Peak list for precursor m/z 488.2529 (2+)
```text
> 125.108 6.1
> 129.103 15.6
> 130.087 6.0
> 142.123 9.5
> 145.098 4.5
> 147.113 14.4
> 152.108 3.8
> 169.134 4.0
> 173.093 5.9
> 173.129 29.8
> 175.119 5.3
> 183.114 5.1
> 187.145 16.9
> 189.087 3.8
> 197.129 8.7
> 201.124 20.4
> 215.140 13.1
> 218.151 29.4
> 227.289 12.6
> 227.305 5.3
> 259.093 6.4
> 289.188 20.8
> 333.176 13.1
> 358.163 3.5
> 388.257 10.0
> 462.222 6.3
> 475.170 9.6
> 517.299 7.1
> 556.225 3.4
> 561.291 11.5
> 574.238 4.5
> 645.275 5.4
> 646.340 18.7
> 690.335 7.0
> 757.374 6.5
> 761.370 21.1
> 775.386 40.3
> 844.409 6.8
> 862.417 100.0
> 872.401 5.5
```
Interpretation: ISEEEVAAK
Estimated confidence: very strong
Competing matches: none
Modifications: none | Calculated monoisotopic mass: 974.4920 Da | Error: -0.8 ppm | Explained intensity: 66% | Measured neutral mass: 974.491 Da | Stretches of unproven order: none
Peak annotations: 147.113 -> y1 +K, 218.151 -> y2 +A, 289.188 -> y3 +A, 388.257 -> y4 +V, 517.299 -> y5 +E, 646.340 -> y6 +E, 775.386 -> y7 +E, 862.417 -> y8 +S, 201.124 -> b2 +IS, 129.103 -> y1-18, 130.087 -> y1-17, 757.374 -> y7-18, 844.409 -> y8-18, 183.114 -> b2-18, 173.129 -> a2, 259.093 -> internal EE, 358.163 -> internal EEV, 475.170 -> internal SEEE

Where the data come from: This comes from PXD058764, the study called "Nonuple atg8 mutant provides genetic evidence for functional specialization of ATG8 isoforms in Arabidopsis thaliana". Species sampled: Arabidopsis thaliana. Conditions of this sample: strain: Col-0; material: seedlings, 7-day-old; extract: streptavidin pull-down of biotinylated proteins, on-bead trypsin digest. Proteins were subjected to digestion with trypsin. Spectra were recorded on Orbitrap Exploris 480 using HCD fragmentation.